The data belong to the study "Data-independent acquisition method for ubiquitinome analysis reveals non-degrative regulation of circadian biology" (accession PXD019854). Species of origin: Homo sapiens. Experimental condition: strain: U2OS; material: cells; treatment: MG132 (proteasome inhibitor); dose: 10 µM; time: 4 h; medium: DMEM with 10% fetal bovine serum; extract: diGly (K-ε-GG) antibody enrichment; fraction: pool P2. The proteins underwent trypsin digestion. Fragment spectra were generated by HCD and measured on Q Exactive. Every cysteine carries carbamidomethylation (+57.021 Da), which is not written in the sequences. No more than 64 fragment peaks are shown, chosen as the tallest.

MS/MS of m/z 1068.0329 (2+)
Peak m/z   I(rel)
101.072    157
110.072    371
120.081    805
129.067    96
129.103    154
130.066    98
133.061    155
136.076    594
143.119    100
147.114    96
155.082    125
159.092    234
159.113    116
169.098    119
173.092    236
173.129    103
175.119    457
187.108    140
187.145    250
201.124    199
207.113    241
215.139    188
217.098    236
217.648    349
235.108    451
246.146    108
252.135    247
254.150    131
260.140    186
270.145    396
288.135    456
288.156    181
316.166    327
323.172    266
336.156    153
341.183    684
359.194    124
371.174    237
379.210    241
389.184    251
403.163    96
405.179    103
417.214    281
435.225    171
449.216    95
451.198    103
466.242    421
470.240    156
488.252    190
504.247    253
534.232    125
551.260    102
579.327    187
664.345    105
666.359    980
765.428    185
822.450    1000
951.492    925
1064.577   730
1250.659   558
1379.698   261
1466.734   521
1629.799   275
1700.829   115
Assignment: FSVTAYSEWIEGVSLSGFR - 0.99
PTMs: none | Monoisotopic mass: 2134.0371 Da | Explained intensity: 69% | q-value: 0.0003
Annotated peaks: 822.450 y8, 666.359 y6, 951.492 y9, 120.081 imm(F), 1064.577 y10, 136.076 imm(Y), 1250.659 y11, 1466.734 y13, 175.119 y1, 235.108 b2, 466.242 y4, 270.145 internal SVT-H2O, 316.166 b3-H2O, 417.214 b4-H2O, 1629.799 y14, 1379.698 y12, 207.113 a2, 379.210 y3, 173.092 internal TA, 217.098 b2-H2O, 159.092 imm(W), 201.124 internal VT, 488.252 b5-H2O, 579.327 y5, 765.428 y7, 288.156 internal SVT, 435.225 b4, 336.156 internal TAY, 187.108 internal SV, 155.082 internal TA-H2O, 359.194 internal SVTA, 169.098 internal SV-H2O, 159.113 internal SV-CO, 1700.829 y15, 173.129 internal VT-CO, 403.163 internal SEW, 449.216 y4-NH3